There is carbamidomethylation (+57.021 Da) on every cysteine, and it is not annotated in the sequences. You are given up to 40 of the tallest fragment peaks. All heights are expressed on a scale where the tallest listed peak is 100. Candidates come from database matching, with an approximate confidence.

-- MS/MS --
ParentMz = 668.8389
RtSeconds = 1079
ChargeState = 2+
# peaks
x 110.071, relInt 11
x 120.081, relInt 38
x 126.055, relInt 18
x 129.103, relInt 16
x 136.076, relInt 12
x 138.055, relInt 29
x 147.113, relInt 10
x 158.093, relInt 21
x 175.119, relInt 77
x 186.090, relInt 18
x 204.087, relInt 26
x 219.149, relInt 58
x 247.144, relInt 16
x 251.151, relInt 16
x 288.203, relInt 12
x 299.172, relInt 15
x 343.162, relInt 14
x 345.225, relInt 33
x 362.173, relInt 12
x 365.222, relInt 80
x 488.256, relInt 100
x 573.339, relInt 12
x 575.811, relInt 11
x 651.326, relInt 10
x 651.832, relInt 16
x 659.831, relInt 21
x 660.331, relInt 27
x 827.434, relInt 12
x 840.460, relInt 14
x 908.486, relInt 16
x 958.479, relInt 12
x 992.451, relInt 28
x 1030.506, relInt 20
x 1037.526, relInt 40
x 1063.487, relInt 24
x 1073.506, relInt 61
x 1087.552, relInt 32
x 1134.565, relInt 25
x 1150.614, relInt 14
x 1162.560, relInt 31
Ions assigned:
175.119 → y1 +R
345.225 → y3 +AV
573.339 → y5 +VE
365.222 → y6²⁺ +R
488.256 → y8²⁺ +MD
247.144 → b2 +FV
362.173 → b3 +D
992.451 → b8
1063.487 → b9 +A
1162.560 → b10 +V
158.093 → y1-NH3
827.434 → y7-NH3
958.479 → y8-NH3
1073.506 → y9-NH3
219.149 → a2
1134.565 → a10
659.831 → p-H2O²⁺
660.331 → p-NH3²⁺
120.081 → Imm-F
Rank 1: FVDMDRVEAVR
Estimated probability: 99%
Chemical formula: C57H93N17O18S | Calculated monoisotopic mass: 1335.6605 Da | Cleavages seen: 7 of 10 | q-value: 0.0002 | From protein: Penicillin-binding protein activator LpoB (VC_1894, Q9KQV4) | Taxon: Vibrio cholerae | Observed mass: 1335.663 Da

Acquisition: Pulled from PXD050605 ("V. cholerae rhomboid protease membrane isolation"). The origin of the sample is Vibrio cholerae O1 biovar El Tor str. N16961. The sample: strain: N16961; material: membrane fraction; fraction: gel band 10. Proteins were digested with trypsin. MS used: Orbitrap Fusion Lumos.